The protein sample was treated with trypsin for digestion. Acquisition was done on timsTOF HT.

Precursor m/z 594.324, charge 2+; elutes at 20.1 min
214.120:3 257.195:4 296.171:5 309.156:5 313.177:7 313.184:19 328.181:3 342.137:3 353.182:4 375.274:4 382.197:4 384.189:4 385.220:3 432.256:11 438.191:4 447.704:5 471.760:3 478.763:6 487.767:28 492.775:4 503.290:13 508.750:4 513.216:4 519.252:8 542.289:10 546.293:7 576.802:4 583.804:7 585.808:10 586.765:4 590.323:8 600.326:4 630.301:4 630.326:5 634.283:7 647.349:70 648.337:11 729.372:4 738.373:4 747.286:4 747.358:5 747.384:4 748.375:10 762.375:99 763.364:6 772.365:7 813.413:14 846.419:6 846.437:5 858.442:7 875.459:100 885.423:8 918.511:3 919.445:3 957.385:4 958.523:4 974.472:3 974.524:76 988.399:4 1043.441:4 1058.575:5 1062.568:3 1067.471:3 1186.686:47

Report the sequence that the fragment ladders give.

Since the precursor at m/z 594.324 has charge 2+, its neutral mass is 1186.633 Da.

Starting from water plus a proton (19.018), the y series reads from the C-terminus:
y 432.256: +413.238 = an open gap
y 503.290: +71.034 = A
y 590.323: +87.033 = S
y 647.349: +57.026 = G
y 762.375: +115.026 = D
y 875.459: +113.084 = L/I
y 974.524: +99.065 = V
Gap between the last y ion and the whole peptide (MH+): 213.12 = a gap that fits G + R, or N + V (order open)

Starting from a proton (1.007), the b series reads from the N-terminus:
b2 214.120: +213.113 = a gap that fits G + R, or N + V (order open)
b3 313.184: +99.064 = V
b 885.423: +572.239 = an open gap
What remains between the final b ion and the whole peptide (MH+, less water)? 284.21 = a gap that fits K + R (order open)

The complement of y 432.256 lies 129.03 from b 885.423: E

Partial sequence: (213.113 Da)VLDGSAE(284.21 Da). I and L are not distinguished.

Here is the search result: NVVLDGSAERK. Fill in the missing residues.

213.113: NV, 213.111 by calculation
284.21: RK, 284.196 by calculation
Its calculated mass is 1186.631 Da, and the precursor gives 1186.633.

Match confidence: very high, 99%
Marked peaks:
ion	m/z
b2	214.120
b3	313.184
y3	432.256
y9-H2O²⁺	478.763
y9²⁺	487.767
y4	503.290
prec-NH3²⁺	585.808
y5	590.323
y6-NH3	630.326
y6	647.349
b8-H2O	738.373
y7	762.375
y8-NH3	858.442
y8	875.459
b9	885.423
y9	974.524